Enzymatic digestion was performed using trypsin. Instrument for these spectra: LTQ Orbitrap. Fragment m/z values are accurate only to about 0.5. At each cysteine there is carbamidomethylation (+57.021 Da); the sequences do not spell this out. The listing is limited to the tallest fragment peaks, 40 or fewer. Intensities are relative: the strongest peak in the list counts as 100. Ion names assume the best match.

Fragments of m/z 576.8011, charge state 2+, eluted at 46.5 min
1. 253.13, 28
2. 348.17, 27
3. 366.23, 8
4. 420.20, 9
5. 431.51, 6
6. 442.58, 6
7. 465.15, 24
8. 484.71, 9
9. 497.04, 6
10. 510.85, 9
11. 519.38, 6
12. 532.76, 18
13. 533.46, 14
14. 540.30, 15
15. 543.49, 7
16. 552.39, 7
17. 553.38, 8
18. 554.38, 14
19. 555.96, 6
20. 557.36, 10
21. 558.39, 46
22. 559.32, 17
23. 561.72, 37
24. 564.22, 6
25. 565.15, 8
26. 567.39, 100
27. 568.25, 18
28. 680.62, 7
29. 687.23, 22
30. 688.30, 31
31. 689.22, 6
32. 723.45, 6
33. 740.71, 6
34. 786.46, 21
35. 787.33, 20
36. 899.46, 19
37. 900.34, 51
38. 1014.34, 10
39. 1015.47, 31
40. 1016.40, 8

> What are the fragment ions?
{"557.36": "y4", "688.30": "y5 +M", "900.34": "y7 +LV", "1015.47": "y8 +D", "253.13": "b2 +HD", "366.23": "b3 +L", "465.15": "b4 +V", "540.30": "y4-NH3", "348.17": "b3-H2O", "567.39": "p-H2O^2", "689.22": "y5 M+1", "1016.40": "y8 M+1"}

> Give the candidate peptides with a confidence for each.
* HDLVMNVYR(+6) (0.99)

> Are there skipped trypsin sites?
Zero missed sites.

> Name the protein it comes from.
Fatty acid synthase (Fasn, P19096), residues 1492 to 1500.

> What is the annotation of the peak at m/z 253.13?
That peak, m/z 253.13, is b2: the first 2 residues (HD), charge 1+.

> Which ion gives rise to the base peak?
The peak at m/z 567.39 is p-H2O^2: the whole peptide after loss of water.